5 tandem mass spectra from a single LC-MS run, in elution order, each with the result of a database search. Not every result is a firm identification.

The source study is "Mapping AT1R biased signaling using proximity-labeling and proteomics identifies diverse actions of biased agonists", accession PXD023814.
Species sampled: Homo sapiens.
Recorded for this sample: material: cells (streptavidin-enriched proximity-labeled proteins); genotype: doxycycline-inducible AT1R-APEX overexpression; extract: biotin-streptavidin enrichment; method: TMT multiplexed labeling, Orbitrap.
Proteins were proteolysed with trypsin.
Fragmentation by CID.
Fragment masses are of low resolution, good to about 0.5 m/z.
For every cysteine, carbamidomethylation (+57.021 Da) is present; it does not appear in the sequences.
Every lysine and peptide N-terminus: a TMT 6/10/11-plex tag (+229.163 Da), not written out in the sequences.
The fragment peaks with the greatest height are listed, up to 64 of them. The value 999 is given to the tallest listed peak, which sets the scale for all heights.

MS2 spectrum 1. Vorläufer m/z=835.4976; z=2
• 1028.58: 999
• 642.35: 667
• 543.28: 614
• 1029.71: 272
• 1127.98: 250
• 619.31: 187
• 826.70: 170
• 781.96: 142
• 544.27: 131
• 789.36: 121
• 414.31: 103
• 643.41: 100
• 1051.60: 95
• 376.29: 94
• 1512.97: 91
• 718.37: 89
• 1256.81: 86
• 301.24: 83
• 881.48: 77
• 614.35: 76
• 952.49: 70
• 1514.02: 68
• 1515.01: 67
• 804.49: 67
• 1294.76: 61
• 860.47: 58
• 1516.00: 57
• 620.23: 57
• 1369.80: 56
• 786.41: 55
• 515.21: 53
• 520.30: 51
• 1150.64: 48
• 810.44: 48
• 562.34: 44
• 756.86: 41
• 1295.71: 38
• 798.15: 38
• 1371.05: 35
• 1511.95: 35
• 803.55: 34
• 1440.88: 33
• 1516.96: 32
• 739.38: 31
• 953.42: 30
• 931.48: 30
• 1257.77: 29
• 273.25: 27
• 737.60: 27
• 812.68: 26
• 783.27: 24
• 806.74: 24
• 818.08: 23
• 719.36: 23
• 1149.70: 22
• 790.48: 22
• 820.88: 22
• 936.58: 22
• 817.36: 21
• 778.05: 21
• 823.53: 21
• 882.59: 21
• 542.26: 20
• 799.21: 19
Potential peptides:
1) ALEVPAAAVGGEK	99%
PTMs: only the fixed ones | Calculated mass: 1668.9816 Da
Peak identities: 1028.58 = y9, 642.35 = b4, 543.28 = b3, 1029.71 = y9 isotope, 619.31 = y4, 826.70 = precursor-H2O++, 789.36 = y6, 414.31 = b2, 643.41 = b4 isotope, 1051.60 = b9, 376.29 = y1, 718.37 = y5, 1256.81 = y11, 301.24 = b1, 881.48 = b7, 614.35 = a4, 952.49 = b8, 1294.76 = b12, 860.47 = y7, 620.23 = y4 isotope, 1369.80 = y12, 515.21 = a3, 810.44 = b6, 562.34 = y3, 1295.71 = b12 isotope, 739.38 = b5, 953.42 = b8 isotope, 931.48 = y8, 1257.77 = y11 isotope, 273.25 = a1, 719.36 = y5 isotope, 790.48 = y6 isotope, 882.59 = b7 isotope

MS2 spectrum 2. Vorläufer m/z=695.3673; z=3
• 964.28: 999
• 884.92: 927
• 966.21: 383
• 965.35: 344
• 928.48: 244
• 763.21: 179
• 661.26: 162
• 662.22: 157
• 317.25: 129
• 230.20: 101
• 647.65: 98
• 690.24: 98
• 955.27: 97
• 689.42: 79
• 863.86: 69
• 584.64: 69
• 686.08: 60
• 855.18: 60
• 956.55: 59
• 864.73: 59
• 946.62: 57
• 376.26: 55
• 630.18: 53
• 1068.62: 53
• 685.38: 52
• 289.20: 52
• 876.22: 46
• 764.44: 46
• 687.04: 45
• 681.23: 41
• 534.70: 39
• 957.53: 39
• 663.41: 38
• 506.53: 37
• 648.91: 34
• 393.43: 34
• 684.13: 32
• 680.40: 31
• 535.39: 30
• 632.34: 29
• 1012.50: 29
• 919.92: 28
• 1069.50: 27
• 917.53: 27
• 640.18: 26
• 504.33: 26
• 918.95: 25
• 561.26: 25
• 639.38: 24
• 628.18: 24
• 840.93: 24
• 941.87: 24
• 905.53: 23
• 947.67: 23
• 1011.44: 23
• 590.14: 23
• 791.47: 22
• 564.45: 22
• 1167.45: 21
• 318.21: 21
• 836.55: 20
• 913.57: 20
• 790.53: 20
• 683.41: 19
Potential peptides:
1) SPFEVQVGPEAGMQK, carrying a sodium ion in place of a proton (+21.982 Da) at an undetermined site	90%
Peak identities: 884.92 = y14++, 763.21 = y5, 661.26 = b10++, 317.25 = b1, 690.24 = b4, 376.26 = y1, 1068.62 = y8, 289.20 = a1, 1069.50 = y8 isotope, 917.53 = b6, 504.33 = y2, 561.26 = b3, 1011.44 = y7, 1167.45 = y9

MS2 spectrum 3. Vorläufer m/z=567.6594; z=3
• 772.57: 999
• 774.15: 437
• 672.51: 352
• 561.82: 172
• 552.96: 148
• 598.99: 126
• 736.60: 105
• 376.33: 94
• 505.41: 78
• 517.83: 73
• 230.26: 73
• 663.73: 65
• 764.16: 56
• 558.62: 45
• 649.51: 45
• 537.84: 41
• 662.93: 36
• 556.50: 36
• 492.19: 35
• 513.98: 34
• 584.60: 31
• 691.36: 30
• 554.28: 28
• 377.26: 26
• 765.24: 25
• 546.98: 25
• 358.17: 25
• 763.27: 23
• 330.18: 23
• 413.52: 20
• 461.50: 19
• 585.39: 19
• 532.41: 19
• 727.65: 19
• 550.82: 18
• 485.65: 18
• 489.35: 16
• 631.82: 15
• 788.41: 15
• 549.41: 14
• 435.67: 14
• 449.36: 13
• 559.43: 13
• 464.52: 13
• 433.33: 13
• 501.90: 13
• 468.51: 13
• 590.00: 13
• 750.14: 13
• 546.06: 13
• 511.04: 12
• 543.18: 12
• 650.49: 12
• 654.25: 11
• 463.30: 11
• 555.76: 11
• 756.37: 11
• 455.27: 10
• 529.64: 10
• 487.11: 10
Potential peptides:
1) QFGIVTIGEEK, carrying a sodium ion in place of a proton (+21.982 Da) at an undetermined site	35%
Peak identities: 672.51 = y10++, 598.99 = y9++ or b9++, 376.33 = y1, 513.98 = y7++, 377.26 = y1 isotope, 358.17 = b1

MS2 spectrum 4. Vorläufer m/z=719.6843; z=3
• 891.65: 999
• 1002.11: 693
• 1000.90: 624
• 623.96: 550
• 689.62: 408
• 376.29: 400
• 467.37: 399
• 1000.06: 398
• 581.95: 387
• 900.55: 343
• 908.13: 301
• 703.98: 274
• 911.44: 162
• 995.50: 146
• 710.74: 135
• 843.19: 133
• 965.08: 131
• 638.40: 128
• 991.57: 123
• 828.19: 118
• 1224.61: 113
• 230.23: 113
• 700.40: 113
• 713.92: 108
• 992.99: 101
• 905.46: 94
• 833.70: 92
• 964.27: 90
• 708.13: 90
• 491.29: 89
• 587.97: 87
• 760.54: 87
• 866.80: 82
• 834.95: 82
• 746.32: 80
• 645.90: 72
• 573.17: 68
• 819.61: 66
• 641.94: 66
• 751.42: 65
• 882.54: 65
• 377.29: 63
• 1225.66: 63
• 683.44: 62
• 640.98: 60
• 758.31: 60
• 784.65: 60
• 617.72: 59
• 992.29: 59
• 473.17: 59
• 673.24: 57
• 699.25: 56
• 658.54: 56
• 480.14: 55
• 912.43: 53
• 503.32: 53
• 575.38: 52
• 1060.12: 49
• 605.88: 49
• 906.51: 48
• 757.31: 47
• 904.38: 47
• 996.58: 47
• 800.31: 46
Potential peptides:
1) LCSLYENDCIFDK and a sodium ion in place of a proton (+21.982 Da), position not fixed by the fragments	90%
Peak identities: 891.65 = b12++, 623.96 = b8++, 376.29 = y1, 581.95 = y7++, 908.13 = y12++, 703.98 = b9++, 911.44 = y5, 995.50 = b6, 638.40 = y3, 828.19 = y11++, 713.92 = precursor-H2O+++, 833.70 = b11++, 491.29 = y2, 760.54 = b10++, 751.42 = y4, 882.54 = b12-H2O++, 377.29 = y1 isotope, 784.65 = y10++, 912.43 = y5 isotope, 503.32 = b2, 996.58 = b6 isotope

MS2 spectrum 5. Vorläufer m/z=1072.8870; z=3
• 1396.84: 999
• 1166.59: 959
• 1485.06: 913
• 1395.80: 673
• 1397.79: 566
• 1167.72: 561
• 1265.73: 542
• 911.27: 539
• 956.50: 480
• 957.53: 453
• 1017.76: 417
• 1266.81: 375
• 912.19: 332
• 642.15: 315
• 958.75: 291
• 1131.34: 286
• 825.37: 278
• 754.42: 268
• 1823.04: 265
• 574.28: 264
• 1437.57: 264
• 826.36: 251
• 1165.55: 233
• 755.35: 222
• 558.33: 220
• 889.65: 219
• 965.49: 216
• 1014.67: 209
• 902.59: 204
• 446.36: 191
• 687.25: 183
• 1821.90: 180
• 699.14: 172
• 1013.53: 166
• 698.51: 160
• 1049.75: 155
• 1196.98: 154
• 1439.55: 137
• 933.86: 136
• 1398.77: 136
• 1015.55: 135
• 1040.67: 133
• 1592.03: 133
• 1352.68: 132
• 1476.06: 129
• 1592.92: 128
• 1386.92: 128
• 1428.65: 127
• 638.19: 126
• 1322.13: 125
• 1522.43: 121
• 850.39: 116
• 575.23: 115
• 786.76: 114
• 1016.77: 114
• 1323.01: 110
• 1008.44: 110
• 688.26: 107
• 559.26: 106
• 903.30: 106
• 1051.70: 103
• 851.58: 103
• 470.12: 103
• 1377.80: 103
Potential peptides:
1) TVQPVAMGPDGLPVDASSVSNN[+0.9840]YIQTLGR	80%
2) TVQPVAMGPDGLPVDASSVSN[+0.9840]NYIQTLGR	10%
3) TVQPVAMGPDGLPVDASSVSNNYIQ[+0.9840]TLGR	5%
The peaks do not settle the modification site.
Peak identities (best match): 1166.59 = y10, 1395.80 = b12, 1167.72 = y10 isotope, 1265.73 = b23++ or y11, 911.27 = y17++, 956.50 = b7, 1131.34 = y22++, 825.37 = b6, 754.42 = b5, 574.28 = y5, 558.33 = b3, 889.65 = b16++, 965.49 = y8, 902.59 = y17-H2O++, 446.36 = y4, 687.25 = y6, 1821.90 = y17, 1013.53 = b8, 698.51 = b12++, 1196.98 = y23++, 1439.55 = y13, 1352.68 = y12, 1322.13 = b24++, 850.39 = y7, 575.23 = y5 isotope, 688.26 = y6 isotope, 559.26 = b3 isotope